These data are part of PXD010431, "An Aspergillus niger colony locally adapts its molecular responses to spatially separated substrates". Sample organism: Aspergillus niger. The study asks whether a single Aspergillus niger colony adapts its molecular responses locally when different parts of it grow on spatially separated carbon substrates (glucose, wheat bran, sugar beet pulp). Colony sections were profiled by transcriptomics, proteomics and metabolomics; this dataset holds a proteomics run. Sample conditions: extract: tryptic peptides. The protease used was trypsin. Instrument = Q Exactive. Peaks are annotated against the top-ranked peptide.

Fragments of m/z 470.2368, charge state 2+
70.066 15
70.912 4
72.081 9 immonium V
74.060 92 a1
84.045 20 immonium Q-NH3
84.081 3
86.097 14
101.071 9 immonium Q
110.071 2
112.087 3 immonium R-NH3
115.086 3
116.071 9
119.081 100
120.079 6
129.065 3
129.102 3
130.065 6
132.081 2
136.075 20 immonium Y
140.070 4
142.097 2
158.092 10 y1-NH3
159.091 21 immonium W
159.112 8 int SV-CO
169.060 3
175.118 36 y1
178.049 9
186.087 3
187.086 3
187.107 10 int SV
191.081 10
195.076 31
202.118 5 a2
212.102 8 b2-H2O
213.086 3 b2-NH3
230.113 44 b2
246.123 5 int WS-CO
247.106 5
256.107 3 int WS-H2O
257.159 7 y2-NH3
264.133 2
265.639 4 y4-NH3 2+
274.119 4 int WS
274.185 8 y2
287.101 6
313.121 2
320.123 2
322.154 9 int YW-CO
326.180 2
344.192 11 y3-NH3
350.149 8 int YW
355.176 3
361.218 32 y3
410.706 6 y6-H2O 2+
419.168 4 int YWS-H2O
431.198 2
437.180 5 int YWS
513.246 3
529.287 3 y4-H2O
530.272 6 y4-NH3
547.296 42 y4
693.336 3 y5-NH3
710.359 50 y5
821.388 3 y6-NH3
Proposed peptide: TQYWSVR 0.99
Monoisotopic mass: 938.4610 Da
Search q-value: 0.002
Precursor neutral mass: 938.459 Da
Termini: one end was not made by the enzyme